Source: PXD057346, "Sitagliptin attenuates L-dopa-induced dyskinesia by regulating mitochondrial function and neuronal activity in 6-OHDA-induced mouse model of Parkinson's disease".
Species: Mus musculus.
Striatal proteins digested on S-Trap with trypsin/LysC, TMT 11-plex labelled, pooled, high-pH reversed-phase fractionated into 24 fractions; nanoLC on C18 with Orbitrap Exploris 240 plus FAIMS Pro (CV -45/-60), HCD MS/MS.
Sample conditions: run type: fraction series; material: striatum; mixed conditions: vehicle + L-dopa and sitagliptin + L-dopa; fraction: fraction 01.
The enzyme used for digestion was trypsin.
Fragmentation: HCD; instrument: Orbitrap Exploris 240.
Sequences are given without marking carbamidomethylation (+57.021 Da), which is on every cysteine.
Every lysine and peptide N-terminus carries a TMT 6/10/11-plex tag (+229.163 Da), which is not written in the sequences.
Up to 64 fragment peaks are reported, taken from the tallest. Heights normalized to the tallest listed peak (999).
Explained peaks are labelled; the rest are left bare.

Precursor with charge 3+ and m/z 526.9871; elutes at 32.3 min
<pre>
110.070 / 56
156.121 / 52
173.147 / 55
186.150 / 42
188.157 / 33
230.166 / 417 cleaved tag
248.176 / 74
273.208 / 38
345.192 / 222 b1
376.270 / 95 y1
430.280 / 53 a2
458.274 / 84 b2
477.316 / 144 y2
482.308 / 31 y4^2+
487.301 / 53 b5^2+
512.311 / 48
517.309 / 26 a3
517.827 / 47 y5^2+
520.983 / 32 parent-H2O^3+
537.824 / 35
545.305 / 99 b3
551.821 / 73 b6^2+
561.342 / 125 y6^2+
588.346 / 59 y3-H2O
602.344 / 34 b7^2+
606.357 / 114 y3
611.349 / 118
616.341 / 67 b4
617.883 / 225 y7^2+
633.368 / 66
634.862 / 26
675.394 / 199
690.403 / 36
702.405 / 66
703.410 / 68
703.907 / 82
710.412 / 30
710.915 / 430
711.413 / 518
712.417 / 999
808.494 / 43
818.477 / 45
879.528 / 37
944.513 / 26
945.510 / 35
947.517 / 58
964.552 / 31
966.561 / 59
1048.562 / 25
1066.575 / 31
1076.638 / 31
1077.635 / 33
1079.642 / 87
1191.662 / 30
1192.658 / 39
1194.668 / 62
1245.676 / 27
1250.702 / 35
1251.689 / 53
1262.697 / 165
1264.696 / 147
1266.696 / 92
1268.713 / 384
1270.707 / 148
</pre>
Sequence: DLSAKETK
Confidence: confident, 99%
Mods: only the fixed ones | Error: -12.8 ppm | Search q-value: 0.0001 | Protein's organism: Mus musculus | Measured neutral mass: 1577.939 Da | Stretches of unproven order: none